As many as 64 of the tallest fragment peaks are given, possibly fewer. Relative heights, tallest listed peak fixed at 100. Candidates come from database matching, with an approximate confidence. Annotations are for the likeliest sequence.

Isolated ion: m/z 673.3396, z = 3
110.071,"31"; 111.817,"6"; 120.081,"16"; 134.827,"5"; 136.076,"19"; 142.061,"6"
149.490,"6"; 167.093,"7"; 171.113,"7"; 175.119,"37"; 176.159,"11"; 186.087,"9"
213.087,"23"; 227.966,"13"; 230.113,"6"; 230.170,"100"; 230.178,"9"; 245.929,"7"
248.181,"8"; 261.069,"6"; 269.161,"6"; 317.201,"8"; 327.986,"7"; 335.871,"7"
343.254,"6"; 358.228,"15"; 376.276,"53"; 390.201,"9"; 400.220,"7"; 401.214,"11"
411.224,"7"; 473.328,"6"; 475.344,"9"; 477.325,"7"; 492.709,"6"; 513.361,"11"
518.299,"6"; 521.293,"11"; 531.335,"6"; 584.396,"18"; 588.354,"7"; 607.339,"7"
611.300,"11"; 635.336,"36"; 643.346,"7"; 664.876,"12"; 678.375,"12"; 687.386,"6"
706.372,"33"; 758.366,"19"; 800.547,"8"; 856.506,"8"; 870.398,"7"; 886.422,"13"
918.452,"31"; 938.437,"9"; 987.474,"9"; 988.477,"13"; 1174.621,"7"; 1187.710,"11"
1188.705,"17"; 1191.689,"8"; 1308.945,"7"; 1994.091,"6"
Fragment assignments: y1 175.119, y5 611.300, y6 758.366, y7 886.422, y8 987.474, b1 358.228, b2 521.293, b3 635.336, b4 706.372, b6 918.452, a3 607.339, a4 678.375, Imm-H 110.071, Imm-F 120.081, Imm-Y 136.076, intact tag 230.170
Proposed peptides:
#1 [+229.1629]-QYNAPDITQFNNAHR - 99%
Modified residues: a TMT 6/10/11-plex tag on the N-terminus
Formula: C85[13C]4H133N26[15N]O27
Share of listed intensity explained: 47%
Backbone bonds with an ion: 10 of 14
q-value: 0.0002
From protein: Disco-interacting protein 2 (DIP2, Q9W0S9)
Location: 341-355
Order not shown by the fragments: P5-D6, N11-H14

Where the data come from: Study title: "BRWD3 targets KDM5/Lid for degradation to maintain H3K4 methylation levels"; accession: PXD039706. Species: Drosophila melanogaster. Proteins were proteolysed with trypsin. Precursors were fragmented using HCD; instrument: Orbitrap Fusion.